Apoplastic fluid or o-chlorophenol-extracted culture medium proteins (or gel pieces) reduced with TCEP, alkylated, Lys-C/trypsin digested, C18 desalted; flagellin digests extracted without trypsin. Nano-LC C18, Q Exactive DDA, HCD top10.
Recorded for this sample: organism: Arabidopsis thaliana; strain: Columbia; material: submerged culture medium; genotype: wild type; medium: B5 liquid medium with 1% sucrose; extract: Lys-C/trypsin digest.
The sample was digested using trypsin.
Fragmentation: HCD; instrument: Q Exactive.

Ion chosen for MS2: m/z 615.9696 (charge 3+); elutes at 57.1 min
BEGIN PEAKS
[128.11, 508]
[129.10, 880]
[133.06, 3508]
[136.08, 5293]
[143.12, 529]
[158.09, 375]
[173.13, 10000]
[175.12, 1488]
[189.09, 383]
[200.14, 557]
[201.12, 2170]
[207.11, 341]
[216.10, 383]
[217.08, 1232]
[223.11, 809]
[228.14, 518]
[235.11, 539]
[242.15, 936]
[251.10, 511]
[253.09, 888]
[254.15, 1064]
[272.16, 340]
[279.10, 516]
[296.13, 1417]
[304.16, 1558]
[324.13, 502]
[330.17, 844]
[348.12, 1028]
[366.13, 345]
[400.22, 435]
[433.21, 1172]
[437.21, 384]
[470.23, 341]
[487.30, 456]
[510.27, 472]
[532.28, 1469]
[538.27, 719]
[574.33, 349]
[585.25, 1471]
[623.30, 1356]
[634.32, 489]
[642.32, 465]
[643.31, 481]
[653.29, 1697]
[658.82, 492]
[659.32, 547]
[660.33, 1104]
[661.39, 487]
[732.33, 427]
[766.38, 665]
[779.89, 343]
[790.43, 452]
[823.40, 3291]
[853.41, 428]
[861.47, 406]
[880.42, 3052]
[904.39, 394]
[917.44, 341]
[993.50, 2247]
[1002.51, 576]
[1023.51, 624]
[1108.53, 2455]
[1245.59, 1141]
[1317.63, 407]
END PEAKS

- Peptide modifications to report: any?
  No, there is none to report.

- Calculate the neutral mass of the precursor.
  M = (m/z − 1.00728) × 3 = 1844.887 Da.

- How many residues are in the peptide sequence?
  16 residues in total.

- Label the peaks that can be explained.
  136.08,imm(Y)
158.09,y1-NH3
173.13,a2
175.12,y1
189.09,SE-CO internal
200.14,QV-CO internal
201.12,b2
217.08,SE internal
228.14,QV internal
253.09,HD internal
304.16,y2
324.13,AHD internal
330.17,ISE internal
433.21,y3
437.21,LAHD internal
532.28,y4
623.30,y10^2+
642.32,y5-H2O
643.31,y5-NH3
658.82,y11^2+
659.32,y11^2+ isotope
660.33,y5
779.89,y13^2+
823.40,y6
853.41,b8
880.42,y7
993.50,y8
1023.51,b10
1108.53,y9
1245.59,y10

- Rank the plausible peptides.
  1) SISELAHDIGYQVEER [0.99]

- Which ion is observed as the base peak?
  m/z 173.13: a2, the first 2 residues (SI), charge 1+, minus CO.